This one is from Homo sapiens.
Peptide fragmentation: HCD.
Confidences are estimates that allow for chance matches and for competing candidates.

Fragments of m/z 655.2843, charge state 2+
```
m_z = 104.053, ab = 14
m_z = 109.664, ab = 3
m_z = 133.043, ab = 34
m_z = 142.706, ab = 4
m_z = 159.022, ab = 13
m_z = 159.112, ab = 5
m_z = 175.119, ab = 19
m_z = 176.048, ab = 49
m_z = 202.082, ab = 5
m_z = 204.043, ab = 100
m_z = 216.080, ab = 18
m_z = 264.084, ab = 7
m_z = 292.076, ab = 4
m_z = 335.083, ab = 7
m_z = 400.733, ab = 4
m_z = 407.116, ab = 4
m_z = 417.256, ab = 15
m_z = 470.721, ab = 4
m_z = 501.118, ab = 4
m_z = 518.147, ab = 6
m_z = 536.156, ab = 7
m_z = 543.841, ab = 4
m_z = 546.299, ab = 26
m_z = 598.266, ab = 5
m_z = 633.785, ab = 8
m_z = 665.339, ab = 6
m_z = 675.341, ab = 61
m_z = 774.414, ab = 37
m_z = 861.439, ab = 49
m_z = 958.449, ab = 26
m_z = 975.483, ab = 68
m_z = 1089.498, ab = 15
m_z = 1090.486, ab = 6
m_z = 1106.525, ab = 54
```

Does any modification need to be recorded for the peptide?
Yes; carbamylation on the N-terminus and carbamidomethylation on C1.

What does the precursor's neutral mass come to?
Applying (m/z − 1.00728) × 2 yields 1308.554 Da.

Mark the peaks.
417.26 -> y3; 546.30 -> y4; 675.34 -> y5; 774.41 -> y6; 861.44 -> y7; 975.48 -> y8; 1106.53 -> y9; 204.04 -> b1; 335.08 -> b2; 536.16 -> b4; 958.45 -> y8-NH3; 1089.50 -> y9-NH3; 518.15 -> b4-H2O; 176.05 -> a1; 202.08 -> int. NS; 104.05 -> immonium M; 133.04 -> immonium C(cam)

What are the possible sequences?
#1 (carb)-C(cam)MNSVEEKRN (99%)

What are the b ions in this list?
b1, b2 and b4.

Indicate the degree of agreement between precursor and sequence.
m/z (calc) = 655.2848; error = -0.8 ppm.

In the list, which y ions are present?
y3, y4, y5, y6, y7, y8 and y9.

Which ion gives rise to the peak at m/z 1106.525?
m/z 1106.525 is labelled y9, which refers to the last 9 residues (MNSVEEKRN), charge 1+.